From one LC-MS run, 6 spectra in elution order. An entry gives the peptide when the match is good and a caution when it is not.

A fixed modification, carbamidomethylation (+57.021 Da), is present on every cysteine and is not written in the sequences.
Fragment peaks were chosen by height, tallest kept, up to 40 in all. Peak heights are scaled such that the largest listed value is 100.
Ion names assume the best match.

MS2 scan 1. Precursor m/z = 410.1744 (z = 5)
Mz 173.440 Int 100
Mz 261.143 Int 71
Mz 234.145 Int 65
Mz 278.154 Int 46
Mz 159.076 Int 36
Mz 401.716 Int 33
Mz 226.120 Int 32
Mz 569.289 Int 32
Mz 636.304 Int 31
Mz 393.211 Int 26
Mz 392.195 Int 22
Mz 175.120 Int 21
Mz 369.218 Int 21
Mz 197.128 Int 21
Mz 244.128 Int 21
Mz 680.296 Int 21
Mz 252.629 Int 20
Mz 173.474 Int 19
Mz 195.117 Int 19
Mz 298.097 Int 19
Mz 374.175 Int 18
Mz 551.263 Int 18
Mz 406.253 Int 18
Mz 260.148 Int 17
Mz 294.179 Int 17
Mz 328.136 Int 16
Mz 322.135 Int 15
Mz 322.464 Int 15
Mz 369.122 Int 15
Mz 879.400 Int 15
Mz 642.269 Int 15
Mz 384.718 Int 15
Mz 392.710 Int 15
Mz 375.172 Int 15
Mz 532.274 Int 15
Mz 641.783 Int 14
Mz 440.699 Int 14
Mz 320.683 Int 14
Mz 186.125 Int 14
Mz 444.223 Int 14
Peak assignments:
278.154: y(2)
406.253: y(3)
261.143: y(4)²⁺
636.304: y(5)
879.400: y(8)
159.076: b(2)
195.117: y(3)-NH3²⁺
252.629: y(4)-NH3²⁺
374.175: y(6)-H2O²⁺
375.172: internal DKM
Peptide call: TGKCEHCHGTGGEDDKMK
Estimated probability: 90%
Backbone bonds with an ion: 6 of 17; Order not fixed by the main ion series: T1-G2, K3-T10, G11-E13, M17-K18

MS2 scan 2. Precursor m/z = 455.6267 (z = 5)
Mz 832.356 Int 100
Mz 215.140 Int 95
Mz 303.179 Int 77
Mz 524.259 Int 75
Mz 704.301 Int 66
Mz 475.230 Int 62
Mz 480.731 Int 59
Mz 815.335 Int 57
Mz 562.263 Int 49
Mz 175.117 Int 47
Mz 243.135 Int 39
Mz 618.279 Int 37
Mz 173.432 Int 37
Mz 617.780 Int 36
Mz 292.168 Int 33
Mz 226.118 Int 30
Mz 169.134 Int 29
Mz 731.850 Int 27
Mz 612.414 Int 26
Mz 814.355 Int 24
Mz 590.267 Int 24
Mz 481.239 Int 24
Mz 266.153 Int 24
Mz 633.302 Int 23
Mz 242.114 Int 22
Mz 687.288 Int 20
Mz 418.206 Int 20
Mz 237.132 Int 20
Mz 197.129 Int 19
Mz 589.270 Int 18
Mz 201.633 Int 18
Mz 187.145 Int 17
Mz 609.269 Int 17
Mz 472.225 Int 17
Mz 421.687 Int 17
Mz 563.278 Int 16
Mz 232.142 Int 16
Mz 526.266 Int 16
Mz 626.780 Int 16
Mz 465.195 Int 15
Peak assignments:
175.117: y(1)
201.633: y(3)²⁺
266.153: y(4)²⁺
617.780: y(10)-NH3²⁺
704.301: y(12)-H2O²⁺
618.279: y(10)-NH3²⁺ iso1
Peptide call: TTLVHPVTSSHSHM(ox)PDEARR
Estimated probability: 60%
Next best: none of these (40%)

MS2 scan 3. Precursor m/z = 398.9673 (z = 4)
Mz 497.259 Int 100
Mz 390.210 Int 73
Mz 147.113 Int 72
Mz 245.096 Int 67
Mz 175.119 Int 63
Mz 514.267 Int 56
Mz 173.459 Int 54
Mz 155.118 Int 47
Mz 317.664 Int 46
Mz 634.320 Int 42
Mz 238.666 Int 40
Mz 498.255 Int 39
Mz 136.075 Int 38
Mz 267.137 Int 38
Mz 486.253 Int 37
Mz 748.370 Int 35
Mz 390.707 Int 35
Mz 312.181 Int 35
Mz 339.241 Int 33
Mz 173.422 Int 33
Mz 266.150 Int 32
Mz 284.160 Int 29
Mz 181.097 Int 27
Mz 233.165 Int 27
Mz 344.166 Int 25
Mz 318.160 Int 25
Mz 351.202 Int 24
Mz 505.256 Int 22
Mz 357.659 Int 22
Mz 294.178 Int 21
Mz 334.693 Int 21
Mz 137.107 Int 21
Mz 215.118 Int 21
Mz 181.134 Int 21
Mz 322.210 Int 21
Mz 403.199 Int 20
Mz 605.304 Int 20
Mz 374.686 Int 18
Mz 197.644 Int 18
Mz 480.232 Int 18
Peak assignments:
175.119: y(1)
312.181: y(2)
497.259: y(4)
634.320: y(5)
317.664: y(5)²⁺
748.370: y(6)
374.686: y(6)²⁺
339.241: b(3)
480.232: y(4)-NH3
322.210: b(3)-NH3
344.166: internal PM(ox)V
Peptide call: KIPM(ox)VFLNHGQHR
Estimated probability: 99%
Backbone bonds with an ion: 6 of 12; Order not fixed by the main ion series: K1-P3, M4-L7, G10-Q11

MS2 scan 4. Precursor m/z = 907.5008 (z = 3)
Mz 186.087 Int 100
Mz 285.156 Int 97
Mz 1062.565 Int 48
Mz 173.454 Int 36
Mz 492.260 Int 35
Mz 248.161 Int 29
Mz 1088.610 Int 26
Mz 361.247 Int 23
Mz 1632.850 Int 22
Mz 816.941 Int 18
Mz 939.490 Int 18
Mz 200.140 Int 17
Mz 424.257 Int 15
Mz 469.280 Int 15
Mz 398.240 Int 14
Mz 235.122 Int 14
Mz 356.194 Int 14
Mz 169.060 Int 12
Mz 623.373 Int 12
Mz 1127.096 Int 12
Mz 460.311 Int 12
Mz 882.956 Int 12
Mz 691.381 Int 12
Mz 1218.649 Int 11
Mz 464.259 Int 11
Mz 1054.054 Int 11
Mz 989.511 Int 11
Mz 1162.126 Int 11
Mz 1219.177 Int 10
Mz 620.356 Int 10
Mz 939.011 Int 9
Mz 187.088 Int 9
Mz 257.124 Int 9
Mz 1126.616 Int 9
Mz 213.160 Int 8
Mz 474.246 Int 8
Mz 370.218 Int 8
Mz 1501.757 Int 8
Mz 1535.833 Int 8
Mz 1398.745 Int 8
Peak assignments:
248.161: y(2)
361.247: y(3)
460.311: y(4)
623.373: y(5)
1398.745: y(12)
1535.833: y(13)
1632.850: y(14)
816.941: y(14)²⁺
1062.565: y(19)²⁺
1126.616: y(20)²⁺
1162.126: y(21)²⁺
186.087: b(2)
285.156: b(3)
398.240: b(4)
469.280: b(5)
1088.610: b(11)
691.381: y(12)-NH3²⁺
1054.054: y(19)-NH3²⁺
169.060: b(2)-NH3
200.140: internal AK
213.160: internal VL
492.260: internal PGSIH
Peptide call: GQVLAKPGSIHPHTNFKGEVYVLTK
Estimated probability: 99%
Backbone bonds with an ion: 12 of 24; Order not fixed by the main ion series: G1-Q2, P7-H11, T14-V20, T24-K25

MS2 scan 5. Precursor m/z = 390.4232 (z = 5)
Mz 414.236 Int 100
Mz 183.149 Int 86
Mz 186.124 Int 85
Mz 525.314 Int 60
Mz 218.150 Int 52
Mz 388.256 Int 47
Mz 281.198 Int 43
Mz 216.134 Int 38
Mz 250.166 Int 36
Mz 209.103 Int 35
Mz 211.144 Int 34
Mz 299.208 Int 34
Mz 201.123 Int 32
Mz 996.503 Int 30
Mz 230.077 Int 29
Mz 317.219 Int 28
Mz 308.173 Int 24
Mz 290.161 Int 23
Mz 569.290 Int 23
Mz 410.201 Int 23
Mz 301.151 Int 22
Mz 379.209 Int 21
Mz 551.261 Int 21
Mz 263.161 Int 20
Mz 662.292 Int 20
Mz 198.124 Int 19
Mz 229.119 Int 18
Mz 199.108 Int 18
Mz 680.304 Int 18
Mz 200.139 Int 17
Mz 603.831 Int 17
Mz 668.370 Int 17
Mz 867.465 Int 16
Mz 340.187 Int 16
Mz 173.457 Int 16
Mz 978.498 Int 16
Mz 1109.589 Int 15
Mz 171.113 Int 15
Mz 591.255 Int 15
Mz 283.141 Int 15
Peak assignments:
218.150: y(2)
317.219: y(3)
388.256: y(4)
525.314: y(5)
263.161: y(5)²⁺
867.465: y(8)
996.503: y(9)
1109.589: y(10)
603.831: y(11)²⁺
186.124: b(2)
299.208: b(3)
414.236: b(4)
200.139: y(2)-H2O
201.123: y(2)-NH3
978.498: y(9)-H2O
281.198: b(3)-H2O
199.108: b(4)-NH3²⁺
171.113: internal AV
183.149: internal PL-CO
198.124: internal SK-H2O
209.103: internal HA
211.144: internal PL
216.134: internal SK
229.119: internal ID
230.077: internal DN
308.173: internal HAV
340.187: internal PLE
379.209: internal HAVA
Peptide call: GKIDLSKPLEDNIHAVAK
Estimated probability: 99%
Backbone bonds with an ion: 11 of 17; Order not fixed by the main ion series: G1-K2, L5-K7, D11-I13, A17-K18

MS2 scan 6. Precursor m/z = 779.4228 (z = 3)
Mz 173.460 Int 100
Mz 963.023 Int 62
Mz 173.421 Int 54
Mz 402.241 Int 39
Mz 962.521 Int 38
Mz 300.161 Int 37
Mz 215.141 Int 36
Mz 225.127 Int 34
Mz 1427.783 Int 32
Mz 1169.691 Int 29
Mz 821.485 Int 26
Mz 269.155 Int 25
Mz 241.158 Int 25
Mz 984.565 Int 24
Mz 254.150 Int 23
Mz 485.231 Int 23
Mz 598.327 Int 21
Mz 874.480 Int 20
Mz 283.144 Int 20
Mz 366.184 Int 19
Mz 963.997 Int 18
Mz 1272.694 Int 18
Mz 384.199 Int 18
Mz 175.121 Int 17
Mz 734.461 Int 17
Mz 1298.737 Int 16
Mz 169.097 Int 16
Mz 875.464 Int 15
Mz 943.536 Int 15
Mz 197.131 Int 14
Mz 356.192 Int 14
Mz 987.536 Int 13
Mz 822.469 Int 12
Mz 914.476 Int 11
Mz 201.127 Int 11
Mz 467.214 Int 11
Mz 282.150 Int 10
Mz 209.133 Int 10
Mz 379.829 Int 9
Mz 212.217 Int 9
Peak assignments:
175.121: y(1)
734.461: y(6)
821.485: y(7)
984.565: y(8)
1169.691: y(10)
1298.737: y(11)
1427.783: y(12)
962.521: y(17)²⁺
300.161: b(3)
402.241: y(7)-H2O²⁺
225.127: b(2)-H2O
282.150: b(3)-H2O
215.141: a(2)
283.144: internal PAN
963.023: y(17)²⁺ iso1
Peptide call: ELGLPANTIEEGKYSLLSFVR
Estimated probability: 90%
Backbone bonds with an ion: 9 of 20; Order not fixed by the main ion series: E1-G3, P5-I9, G12-K13, L16-V20

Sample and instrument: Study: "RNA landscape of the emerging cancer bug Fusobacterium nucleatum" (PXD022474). The sample analysed here came from Fusobacterium nucleatum subsp. nucleatum ATCC 23726. Conditions of this sample: strain: ATCC 23726. Protease for the digest: trypsin. Setup: Orbitrap Fusion, HCD.